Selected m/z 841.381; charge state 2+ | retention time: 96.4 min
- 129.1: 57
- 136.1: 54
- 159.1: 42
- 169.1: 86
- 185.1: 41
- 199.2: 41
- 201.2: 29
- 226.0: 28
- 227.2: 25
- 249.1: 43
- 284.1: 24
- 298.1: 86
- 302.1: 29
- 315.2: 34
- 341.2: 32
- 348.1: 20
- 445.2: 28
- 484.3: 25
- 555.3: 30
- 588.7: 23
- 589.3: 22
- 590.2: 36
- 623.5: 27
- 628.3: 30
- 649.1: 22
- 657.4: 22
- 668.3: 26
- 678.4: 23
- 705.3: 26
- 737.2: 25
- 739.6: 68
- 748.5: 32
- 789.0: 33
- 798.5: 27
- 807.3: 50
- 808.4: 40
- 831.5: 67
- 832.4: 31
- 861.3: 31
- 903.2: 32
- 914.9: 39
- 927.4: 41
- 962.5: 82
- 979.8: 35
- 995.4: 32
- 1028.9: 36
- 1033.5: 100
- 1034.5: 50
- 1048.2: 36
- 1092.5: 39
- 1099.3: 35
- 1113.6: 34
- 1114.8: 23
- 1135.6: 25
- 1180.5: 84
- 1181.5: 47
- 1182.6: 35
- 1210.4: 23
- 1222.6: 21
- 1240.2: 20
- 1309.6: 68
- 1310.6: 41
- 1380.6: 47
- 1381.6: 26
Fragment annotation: 555.3: y(4), 668.3: y(5), 831.5: y(6), 962.5: y(7), 1033.5: y(8), 1180.5: y(9), 1309.6: y(10), 1380.6: y(11), 739.6: y(12)²⁺, 302.1: b(3), 284.1: b(3)-H2O, 484.3: b(5)-H2O, 136.1: immonium Y, 1034.5: y(8) M+1, 1181.5: y(9) M+1, 1310.6: y(10) M+1, 1381.6: y(11) M+1
Best candidate: GFPAEFAMYLNYCR
Confidence in the match: 99%
PTMs: none
Molecular formula: C78H108N18O20S2
Matched intensity: 35%
From protein: Casein kinase I isoform alpha (Csnk1a1, Q8BK63)
Organism: Mus musculus
Measured neutral mass: 1680.747 Da

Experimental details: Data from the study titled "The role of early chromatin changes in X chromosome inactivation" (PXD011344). Source species: Mus musculus. Conditions of this sample: strain: TX1072 female embryonic stem cell line or derived clone; material: embryonic stem cell nuclear extract; extract: anti-FLAG immunoprecipitation, on-bead digest. Enzyme used for proteolysis: trypsin. Run on Orbitrap Fusion, fragmented with HCD. Fragment m/z values are accurate only to about 0.5.